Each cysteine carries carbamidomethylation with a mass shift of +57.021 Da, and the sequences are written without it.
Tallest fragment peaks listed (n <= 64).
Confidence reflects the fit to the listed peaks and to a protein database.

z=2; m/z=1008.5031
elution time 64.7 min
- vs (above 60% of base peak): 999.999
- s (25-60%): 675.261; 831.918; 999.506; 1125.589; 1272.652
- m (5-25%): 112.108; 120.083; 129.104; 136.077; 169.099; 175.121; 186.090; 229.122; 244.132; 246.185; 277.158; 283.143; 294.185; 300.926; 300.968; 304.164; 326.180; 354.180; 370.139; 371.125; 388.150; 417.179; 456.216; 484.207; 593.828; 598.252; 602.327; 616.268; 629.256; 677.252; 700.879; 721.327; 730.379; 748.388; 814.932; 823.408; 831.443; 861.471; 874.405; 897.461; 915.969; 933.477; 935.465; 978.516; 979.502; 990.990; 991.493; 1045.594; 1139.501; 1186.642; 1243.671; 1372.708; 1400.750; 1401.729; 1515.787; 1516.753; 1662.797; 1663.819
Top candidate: QGSDIDKFFFTQNALER
Probability: 99%
Modified residues: none; Theoretical neutral mass: 2014.9749 Da; Error: +8.3 ppm; Bond coverage: 12 of 16; Protein match: UDP-N-acetylmuramate--L-alanine ligase (murC, A0A1D2KZZ0); Protein positions: 29-45; Protein's organism: Brochothrix thermosphacta; Observed mass: 2014.992 Da; Peptide ends: one end was not made by the enzyme
Peak annotations: prec-NH3^2+ 999.999 | y9 1125.589 | prec-H2O^2+ 999.506 | y10 1272.652 | y8 978.516 | b4-NH3 371.125 | y1 175.121 | y7 831.443 | b2 186.090 | y15^2+ 915.969 | F immonium 120.083 | y12 1515.787 | y11 1400.750 | b6-H2O 598.252 | b4-H2O 370.139 | b8-NH3 874.405 | int(DK) 244.132 | y6 730.379 | y5 602.327 | b4 388.150 | y2 304.164 | y11^2+ 700.879 | y13^2+ 814.932 | int(DI) 229.122 | y16-H2O^2+ 935.465 | b6 616.268 | b5-NH3 484.207

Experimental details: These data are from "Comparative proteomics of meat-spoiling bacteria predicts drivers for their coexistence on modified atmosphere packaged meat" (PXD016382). Proteolytic enzyme: trypsin. Spectra were recorded on Q Exactive HF-X using HCD fragmentation.